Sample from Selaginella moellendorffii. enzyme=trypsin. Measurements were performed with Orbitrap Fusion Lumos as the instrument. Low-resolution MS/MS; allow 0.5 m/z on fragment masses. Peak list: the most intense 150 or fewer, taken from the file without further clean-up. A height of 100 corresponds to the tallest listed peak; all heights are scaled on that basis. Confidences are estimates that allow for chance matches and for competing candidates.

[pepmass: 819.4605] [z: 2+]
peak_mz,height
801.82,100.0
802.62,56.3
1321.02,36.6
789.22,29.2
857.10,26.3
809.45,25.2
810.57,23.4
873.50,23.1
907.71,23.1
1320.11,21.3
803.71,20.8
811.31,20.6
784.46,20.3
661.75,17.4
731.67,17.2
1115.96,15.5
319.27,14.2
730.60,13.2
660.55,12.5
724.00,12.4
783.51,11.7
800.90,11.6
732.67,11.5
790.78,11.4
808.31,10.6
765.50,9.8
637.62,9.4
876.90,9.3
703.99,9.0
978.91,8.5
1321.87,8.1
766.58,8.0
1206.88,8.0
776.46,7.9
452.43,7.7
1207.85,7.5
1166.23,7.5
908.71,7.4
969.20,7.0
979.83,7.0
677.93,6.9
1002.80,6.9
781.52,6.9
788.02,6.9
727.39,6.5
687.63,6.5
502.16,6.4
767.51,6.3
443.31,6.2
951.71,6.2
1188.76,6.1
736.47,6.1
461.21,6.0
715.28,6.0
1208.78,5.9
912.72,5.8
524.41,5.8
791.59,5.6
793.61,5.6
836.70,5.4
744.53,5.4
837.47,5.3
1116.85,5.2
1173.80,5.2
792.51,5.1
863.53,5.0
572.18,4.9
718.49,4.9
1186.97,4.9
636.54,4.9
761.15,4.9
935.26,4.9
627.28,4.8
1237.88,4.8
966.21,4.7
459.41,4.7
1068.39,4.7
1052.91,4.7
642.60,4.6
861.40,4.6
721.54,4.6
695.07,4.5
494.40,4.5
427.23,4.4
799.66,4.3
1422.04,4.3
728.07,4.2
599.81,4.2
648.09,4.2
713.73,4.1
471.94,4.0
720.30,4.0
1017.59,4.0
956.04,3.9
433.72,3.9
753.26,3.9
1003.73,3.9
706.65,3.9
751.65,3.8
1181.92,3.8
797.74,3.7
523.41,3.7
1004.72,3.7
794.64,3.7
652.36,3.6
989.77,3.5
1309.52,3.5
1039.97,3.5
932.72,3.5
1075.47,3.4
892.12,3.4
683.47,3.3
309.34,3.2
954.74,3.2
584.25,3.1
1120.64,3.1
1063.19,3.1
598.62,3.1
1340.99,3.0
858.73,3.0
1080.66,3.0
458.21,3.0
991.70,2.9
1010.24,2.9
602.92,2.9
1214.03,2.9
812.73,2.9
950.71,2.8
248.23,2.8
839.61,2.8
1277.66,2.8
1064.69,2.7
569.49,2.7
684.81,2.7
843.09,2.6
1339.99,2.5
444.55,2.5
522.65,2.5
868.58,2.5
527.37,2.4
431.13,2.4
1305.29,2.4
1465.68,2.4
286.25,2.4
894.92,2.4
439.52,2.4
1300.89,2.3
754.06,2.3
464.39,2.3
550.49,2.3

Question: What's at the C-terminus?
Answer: It is lysine (K).

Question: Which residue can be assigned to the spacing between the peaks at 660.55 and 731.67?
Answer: The residue matching the gap of 71.12 is alanine (A), residue mass 71.04.

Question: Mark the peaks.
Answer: y3 319.27, y6 660.55, y7 731.67, y8 802.62, y9 873.50, y10 1002.80, y11 1115.96, b5 452.43, b6 523.41, b7 636.54, b8 765.50, b9 836.70, b10 907.71, b11 978.91, b13 1206.88, b14 1320.11, b13-H2O 1188.76, y8 iso1 803.71, b10 iso1 908.71, y10 iso1 1003.73, y11 iso1 1116.85, b13 iso1 1207.85

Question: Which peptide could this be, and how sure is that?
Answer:
1) (pyro)-QGVALALEAAADILTAK [99%]

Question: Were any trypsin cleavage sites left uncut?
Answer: None were missed.

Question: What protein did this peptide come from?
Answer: TOG domain-containing protein (SELMODRAFT_162851, D8TC20), residues 1105 to 1121; it is shared, with other genes numbering 1.

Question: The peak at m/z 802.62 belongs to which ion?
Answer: You are looking at y8 at m/z 802.62, which corresponds to the last 8 residues (AADILTAK), charge 1+.